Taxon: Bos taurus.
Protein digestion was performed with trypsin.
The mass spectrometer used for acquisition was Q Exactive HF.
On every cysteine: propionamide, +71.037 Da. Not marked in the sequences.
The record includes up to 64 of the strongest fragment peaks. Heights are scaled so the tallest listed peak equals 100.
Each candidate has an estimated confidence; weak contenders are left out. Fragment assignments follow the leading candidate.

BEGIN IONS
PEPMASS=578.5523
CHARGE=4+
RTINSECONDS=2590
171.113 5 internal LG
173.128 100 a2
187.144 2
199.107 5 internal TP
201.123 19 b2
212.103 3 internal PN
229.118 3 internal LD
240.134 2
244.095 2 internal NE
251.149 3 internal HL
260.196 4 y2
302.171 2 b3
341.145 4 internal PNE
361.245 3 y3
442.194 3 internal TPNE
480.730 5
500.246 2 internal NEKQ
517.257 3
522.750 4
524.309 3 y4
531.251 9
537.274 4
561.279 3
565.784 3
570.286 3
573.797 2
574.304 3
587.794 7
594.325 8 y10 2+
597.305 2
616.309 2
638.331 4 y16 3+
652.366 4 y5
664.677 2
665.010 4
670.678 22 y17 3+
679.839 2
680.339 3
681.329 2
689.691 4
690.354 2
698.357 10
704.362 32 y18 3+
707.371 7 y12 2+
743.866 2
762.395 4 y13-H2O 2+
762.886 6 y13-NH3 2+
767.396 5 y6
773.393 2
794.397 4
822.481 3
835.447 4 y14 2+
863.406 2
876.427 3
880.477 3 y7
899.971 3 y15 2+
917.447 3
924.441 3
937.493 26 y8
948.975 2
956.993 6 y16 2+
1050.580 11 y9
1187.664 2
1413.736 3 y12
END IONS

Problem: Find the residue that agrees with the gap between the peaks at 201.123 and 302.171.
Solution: Measured gap 101.048 versus residue mass 101.048: a match to threonine (T).

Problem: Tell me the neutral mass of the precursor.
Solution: 2310.180 Da. Working: subtract the proton mass 1.00728 from the m/z, then multiply by 4.

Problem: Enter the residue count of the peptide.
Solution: The peptide is 20 residues long.

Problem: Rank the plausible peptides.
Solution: SITPNEKQPEHLGLDQYTIK
Estimated probability: 99%

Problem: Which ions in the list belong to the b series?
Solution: b2 and b3.

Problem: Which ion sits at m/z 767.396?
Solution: m/z 767.396 corresponds to y6, i.e. the last 6 residues (DQYTIK), charge 1+.